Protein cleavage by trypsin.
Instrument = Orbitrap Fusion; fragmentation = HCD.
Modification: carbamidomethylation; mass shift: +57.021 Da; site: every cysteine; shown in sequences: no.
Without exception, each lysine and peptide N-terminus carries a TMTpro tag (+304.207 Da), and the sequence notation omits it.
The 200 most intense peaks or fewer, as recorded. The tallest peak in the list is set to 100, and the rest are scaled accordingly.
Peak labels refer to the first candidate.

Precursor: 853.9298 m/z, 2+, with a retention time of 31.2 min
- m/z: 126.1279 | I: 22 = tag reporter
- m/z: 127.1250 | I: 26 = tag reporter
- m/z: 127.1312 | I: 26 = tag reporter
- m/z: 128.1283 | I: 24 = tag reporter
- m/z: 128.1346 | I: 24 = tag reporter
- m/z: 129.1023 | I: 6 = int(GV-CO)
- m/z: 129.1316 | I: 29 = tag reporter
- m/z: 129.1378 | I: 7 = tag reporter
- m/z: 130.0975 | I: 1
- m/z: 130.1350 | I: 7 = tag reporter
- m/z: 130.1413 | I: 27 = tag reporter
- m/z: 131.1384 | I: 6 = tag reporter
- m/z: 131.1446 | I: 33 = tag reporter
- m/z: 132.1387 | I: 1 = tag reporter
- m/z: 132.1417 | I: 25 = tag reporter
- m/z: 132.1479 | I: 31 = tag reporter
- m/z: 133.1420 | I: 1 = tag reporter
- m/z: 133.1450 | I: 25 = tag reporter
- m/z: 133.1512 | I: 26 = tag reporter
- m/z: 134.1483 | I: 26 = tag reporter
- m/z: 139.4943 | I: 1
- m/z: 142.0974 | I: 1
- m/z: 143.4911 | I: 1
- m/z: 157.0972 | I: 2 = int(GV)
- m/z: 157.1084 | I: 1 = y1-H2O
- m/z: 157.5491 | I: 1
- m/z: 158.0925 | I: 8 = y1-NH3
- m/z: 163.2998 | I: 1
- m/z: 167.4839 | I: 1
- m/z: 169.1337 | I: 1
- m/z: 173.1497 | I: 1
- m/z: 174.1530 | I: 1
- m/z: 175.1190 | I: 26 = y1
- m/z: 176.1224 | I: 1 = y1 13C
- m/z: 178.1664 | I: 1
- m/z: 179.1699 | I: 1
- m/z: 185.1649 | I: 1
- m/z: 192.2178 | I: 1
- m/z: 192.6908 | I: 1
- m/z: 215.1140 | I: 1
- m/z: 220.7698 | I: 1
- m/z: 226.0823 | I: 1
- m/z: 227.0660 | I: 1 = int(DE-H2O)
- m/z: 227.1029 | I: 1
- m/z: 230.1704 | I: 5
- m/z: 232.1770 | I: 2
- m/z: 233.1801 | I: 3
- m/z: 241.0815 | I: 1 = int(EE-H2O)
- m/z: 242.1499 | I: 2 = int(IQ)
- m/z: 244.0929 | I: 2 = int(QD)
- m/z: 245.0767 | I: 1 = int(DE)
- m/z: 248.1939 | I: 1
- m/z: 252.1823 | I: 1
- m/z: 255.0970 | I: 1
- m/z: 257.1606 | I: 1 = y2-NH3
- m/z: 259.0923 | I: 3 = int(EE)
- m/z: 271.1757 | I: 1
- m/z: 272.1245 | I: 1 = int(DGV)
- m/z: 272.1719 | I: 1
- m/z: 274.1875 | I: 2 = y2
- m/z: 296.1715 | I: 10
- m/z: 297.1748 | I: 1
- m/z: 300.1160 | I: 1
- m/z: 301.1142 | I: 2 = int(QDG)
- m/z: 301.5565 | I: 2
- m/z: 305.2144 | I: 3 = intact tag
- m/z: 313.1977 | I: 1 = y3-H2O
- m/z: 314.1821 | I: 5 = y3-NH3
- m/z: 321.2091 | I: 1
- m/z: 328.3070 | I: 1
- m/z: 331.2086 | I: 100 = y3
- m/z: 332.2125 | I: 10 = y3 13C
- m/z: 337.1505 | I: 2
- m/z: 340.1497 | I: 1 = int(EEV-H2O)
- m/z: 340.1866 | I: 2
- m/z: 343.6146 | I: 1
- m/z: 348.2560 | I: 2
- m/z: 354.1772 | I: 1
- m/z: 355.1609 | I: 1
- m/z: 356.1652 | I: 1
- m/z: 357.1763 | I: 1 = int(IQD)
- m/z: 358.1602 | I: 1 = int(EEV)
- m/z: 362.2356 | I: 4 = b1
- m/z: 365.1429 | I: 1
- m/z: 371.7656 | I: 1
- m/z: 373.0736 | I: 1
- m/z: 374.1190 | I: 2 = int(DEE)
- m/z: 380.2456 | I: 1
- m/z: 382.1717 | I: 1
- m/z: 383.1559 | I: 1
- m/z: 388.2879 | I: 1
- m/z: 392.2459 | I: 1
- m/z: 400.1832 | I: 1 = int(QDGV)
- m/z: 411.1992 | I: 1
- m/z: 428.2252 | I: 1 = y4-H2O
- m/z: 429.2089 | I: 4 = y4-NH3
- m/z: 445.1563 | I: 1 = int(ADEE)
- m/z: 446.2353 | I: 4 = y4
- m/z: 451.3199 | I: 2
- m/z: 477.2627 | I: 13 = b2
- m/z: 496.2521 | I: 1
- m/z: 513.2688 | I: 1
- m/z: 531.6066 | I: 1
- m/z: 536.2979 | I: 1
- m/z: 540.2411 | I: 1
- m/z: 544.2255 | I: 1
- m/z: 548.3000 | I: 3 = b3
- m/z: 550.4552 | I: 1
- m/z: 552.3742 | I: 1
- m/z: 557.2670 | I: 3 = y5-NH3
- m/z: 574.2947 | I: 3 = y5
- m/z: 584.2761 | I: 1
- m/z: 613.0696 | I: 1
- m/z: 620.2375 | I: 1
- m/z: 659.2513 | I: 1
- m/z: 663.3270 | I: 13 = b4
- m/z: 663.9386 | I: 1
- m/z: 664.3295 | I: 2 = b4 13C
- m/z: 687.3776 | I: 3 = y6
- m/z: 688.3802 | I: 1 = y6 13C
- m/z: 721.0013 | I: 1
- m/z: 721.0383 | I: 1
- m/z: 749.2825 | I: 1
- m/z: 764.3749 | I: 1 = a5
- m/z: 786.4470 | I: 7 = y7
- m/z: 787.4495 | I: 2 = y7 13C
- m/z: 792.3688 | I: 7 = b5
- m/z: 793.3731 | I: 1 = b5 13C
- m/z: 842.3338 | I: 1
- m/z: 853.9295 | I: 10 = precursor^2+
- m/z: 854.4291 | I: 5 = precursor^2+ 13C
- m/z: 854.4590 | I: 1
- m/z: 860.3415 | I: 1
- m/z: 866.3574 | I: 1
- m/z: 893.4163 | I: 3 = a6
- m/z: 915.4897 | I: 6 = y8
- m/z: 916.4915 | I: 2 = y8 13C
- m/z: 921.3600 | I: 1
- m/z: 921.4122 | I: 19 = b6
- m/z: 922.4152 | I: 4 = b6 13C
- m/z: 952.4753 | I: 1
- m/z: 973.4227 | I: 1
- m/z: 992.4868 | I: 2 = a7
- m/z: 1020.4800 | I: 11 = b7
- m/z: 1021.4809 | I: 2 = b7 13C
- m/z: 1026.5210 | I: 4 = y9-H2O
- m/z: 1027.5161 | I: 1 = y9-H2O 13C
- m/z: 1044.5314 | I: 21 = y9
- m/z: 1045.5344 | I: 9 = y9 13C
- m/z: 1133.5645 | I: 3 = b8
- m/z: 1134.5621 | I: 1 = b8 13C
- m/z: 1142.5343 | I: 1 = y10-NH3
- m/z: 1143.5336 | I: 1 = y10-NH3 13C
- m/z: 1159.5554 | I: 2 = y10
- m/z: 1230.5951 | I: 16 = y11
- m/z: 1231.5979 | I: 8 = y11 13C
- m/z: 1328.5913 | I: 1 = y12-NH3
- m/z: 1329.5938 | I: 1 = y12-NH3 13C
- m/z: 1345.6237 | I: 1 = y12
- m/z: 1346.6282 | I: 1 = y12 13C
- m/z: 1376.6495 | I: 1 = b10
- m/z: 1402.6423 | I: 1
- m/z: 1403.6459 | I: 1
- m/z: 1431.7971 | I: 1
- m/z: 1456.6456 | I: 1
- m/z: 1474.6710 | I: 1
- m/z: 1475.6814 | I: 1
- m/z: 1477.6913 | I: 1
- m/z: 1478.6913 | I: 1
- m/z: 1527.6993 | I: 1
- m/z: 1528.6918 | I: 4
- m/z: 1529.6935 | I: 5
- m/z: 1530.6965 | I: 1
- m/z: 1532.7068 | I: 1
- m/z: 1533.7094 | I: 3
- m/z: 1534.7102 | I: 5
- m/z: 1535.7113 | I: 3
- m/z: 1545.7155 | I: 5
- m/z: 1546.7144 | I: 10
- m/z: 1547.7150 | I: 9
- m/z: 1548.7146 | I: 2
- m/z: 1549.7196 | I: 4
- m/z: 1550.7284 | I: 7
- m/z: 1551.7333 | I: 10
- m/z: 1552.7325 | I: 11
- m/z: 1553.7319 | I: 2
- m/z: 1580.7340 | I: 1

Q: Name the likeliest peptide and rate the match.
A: GDADEEVIQDGVR
P(correct): 99%

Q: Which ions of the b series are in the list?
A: b1, b2, b3, b4, b5, b6, b7, b8 and b10.

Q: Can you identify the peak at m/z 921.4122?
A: m/z: 921.4122 | Ion: b6 | Description: the first 6 residues (GDADEE), charge 1+

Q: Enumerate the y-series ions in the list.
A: y1, y2, y3, y4, y5, y6, y7, y8, y9, y10, y11 and y12.